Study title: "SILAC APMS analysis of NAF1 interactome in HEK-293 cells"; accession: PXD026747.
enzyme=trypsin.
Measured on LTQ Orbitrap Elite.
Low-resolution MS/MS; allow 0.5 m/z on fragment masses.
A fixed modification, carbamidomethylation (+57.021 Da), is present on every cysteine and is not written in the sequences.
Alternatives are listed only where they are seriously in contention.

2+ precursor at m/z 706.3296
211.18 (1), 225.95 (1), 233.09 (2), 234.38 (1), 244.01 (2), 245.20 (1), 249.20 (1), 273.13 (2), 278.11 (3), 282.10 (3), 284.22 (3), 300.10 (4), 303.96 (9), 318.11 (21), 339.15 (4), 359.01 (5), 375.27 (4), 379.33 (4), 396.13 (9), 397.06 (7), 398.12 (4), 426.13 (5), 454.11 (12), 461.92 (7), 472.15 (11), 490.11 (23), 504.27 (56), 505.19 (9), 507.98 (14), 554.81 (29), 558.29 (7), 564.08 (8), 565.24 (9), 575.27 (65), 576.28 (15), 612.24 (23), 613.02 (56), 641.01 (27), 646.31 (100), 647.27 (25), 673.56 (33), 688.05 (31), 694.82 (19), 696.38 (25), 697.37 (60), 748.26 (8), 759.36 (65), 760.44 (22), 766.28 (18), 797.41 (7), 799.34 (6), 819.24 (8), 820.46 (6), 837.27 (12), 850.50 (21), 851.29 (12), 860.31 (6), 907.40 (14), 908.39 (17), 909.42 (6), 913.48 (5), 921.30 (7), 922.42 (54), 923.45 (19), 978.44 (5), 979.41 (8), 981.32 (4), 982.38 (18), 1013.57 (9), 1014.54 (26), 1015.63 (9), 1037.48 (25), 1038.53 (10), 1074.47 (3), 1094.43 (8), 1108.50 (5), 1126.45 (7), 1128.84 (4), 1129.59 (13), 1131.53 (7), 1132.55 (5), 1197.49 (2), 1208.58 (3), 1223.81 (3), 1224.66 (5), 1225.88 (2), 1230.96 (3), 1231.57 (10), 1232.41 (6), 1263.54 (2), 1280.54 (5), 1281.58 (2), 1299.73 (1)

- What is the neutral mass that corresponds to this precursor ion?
  That works out to 1410.645 Da: (m/z − 1.00728) × 2.

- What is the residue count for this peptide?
  A total of 12 residues.

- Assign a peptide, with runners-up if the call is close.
  - MGDADYLAAWHR[Label:13C(6)]: firm, 99%

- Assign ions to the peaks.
  300.10 (y2-H2O), 303.96 (b3), 318.11 (y2), 472.15 (b5-H2O), 490.11 (b5), 504.27 (y3), 505.19 (y3 iso1), 554.81 (y9²⁺), 558.29 (y4-NH3), 575.27 (y4), 576.28 (y4 iso1), 612.24 (y10²⁺), 641.01 (y11²⁺), 646.31 (y5), 647.27 (y5 iso1), 697.37 (precursor-H2O²⁺), 748.26 (b7-H2O), 759.36 (y6), 760.44 (y6 iso1), 766.28 (b7), 819.24 (b8-H2O), 837.27 (b8), 908.39 (b9), 909.42 (b9 iso1), 922.42 (y7), 923.45 (y7 iso1), 1037.48 (y8), 1038.53 (y8 iso1), 1094.43 (b10), 1108.50 (y9), 1231.57 (b11), 1232.41 (b11 iso1), 1263.54 (y11-NH3), 1280.54 (y11), 1281.58 (y11 iso1)

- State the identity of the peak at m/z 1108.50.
  The m/z 1108.50 peak is y9, meaning the last 9 residues (ADYLAAWHR), charge 1+.

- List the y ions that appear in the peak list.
  y2, y3, y4, y5, y6, y7, y8, y9, y10 and y11.

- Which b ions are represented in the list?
  b3, b5, b7, b8, b9, b10 and b11.